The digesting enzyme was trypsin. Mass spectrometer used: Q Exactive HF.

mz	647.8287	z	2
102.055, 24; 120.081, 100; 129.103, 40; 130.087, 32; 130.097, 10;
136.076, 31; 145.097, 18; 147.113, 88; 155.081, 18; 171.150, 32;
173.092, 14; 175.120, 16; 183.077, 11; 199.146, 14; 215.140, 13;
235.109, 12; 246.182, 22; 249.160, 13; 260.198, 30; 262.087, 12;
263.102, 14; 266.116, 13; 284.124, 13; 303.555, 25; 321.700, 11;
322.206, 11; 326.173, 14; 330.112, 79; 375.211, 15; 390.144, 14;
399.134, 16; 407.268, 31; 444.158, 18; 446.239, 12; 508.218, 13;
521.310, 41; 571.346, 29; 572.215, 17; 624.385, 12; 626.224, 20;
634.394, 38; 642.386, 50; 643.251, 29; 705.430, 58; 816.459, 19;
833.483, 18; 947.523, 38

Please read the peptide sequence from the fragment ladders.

The 2+ precursor ion, m/z 647.8287, has neutral mass 1293.643 Da.

Reading from the C-terminal end, the y series starts at water plus a proton (19.018):
y1 147.113: +128.095 = K
y2 260.198: +113.085 = L/I
y3 407.268: +147.070 = F
y4 521.310: +114.042 = N
y5 634.394: +113.084 = L/I
y6 705.430: +71.036 = A
y7 833.483: +128.053 = Q
y8 947.523: +114.040 = N
Gap between the last y ion and the whole peptide (MH+): 347.13 = residues not identified by this step

Together the steps give [347.13]NQALNFLK, with each open stretch written as its mass. Leu and Ile weigh the same, so both are written L.

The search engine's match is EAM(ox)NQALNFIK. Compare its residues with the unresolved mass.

347.13 = EAM(ox) (calculated 347.115)
Calculated mass 1293.639 Da; observed 1293.643 Da.

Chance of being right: 0.99
Assigned peaks: {"a1": 102.055, "immonium F": 120.081, "y1-H2O": 129.103, "y1-NH3": 130.087, "y1": 147.113, "a2": 173.092, "b2-H2O": 183.077, "y2": 260.198, "int(M(ox)N)": 262.087, "b3-CH4SO": 284.124, "b3-H2O": 330.112, "int(M(ox)NQ)": 390.144, "y3": 407.268, "b4-H2O": 444.158, "int(ALNF)": 446.239, "y4": 521.310, "b5-H2O": 572.215, "y5": 634.394, "b6-H2O": 643.251, "y6": 705.430, "y7-NH3": 816.459, "y7": 833.483, "y8": 947.523}